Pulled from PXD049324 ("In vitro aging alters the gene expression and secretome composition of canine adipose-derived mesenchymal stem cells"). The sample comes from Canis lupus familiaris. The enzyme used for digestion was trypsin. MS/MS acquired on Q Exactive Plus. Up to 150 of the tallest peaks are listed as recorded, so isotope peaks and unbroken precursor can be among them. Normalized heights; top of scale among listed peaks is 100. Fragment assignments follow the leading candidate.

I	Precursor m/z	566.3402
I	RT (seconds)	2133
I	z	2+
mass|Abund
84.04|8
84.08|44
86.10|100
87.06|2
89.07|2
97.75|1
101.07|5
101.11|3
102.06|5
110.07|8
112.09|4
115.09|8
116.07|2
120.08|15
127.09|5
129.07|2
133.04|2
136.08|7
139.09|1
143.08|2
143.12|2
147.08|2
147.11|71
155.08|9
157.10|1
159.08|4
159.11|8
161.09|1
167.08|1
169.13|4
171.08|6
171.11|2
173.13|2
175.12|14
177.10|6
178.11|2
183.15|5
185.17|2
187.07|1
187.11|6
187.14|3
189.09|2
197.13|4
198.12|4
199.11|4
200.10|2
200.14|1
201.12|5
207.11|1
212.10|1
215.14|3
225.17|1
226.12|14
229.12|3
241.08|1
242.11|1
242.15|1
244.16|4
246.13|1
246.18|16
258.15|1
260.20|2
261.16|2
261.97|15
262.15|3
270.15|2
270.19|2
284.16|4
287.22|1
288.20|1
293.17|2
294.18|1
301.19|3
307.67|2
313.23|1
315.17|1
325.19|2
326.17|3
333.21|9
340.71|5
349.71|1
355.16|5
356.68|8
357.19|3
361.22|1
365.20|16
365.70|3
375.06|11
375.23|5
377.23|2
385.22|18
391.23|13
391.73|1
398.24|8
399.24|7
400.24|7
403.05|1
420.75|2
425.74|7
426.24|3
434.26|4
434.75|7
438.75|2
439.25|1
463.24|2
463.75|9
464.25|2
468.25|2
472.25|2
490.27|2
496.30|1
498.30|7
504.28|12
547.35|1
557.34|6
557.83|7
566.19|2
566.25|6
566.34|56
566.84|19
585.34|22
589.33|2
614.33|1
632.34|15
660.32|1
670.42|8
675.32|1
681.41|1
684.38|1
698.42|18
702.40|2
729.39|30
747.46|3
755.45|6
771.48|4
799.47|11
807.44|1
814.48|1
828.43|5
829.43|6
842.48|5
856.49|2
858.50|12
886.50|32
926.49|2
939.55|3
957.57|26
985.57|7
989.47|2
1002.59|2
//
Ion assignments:
y1: 147.11
y2: 246.18
y3: 333.21
y4: 434.26
y5: 547.35
y7: 747.46
b2: 270.19
b3: 385.22
b4: 498.30
b5: 585.34
b5++: 293.17
b6: 698.42
b6++: 349.71
b7: 799.47
b7++: 400.24
b8: 886.50
b9: 985.57
b6-H2O++: 340.71
b7-H2O++: 391.23
b8-H2O++: 434.75
a6: 670.42
a8: 858.50
a9: 957.57
precursor-H2O++: 557.34
precursor-NH3++: 557.83
precursor++: 566.34
SV-CO internal: 159.11
TS-CO internal: 161.09
TS-H2O internal: 171.08
IS-CO internal: 173.13
SV internal: 187.11
LT-CO internal: 187.14
TS internal: 189.09
LT-H2O internal: 197.13
IS internal: 201.12
LT internal: 215.14
LD internal: 229.12
imm K-NH3: 84.08
imm L/I: 86.10
imm K: 101.11
imm R-NH3: 112.09
b7-H2O++ M+1: 391.73
precursor++ M+1: 566.84
Interpretation: RLDISLTSVK
Posterior probability: 99%
Modified residues: none
Chemical formula: C49H90N14O16
Calculated mass: 1130.6659 Da
Precursor error: -0.1 ppm
Cleavages seen: 8 of 9
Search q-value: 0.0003